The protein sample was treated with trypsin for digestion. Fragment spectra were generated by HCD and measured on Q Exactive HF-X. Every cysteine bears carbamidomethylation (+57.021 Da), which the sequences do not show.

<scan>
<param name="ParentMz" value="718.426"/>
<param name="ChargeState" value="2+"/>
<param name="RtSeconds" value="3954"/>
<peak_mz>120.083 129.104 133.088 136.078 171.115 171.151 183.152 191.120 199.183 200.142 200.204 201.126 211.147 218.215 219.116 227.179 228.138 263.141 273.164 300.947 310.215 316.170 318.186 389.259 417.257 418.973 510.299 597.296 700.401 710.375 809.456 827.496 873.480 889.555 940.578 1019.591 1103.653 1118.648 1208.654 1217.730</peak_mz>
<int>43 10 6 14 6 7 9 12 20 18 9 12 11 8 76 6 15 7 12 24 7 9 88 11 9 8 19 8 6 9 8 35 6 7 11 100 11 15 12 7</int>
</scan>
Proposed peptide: FAVVPLVLFTSDK - 99%
Elemental formula: C70H110N14O18
Explained intensity: 61%
Backbone bonds with an ion: 6 of 12
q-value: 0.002
Protein match: Divalent metal cation transporter MntH (mntH, A0AAW8RAS0)
Taxon: Carnobacterium divergens
Peptide ends: one end was not made by the enzyme
Order not fixed by the main ion series: F1-A2, P5-L6, F9-K13
Fragment annotation: 597.296 (y5) | 710.375 (y6) | 809.456 (y7) | 1019.591 (y9) | 510.299 (y9^2) | 1217.730 (y11) | 219.116 (b2) | 318.186 (b3) | 417.257 (b4) | 129.104 (y1-18) | 191.120 (a2) | 389.259 (a4) | 171.115 (AV internal) | 183.152 (PL-28 internal) | 211.147 (PL internal) | 310.215 (VPL internal) | 120.083 (immonium F)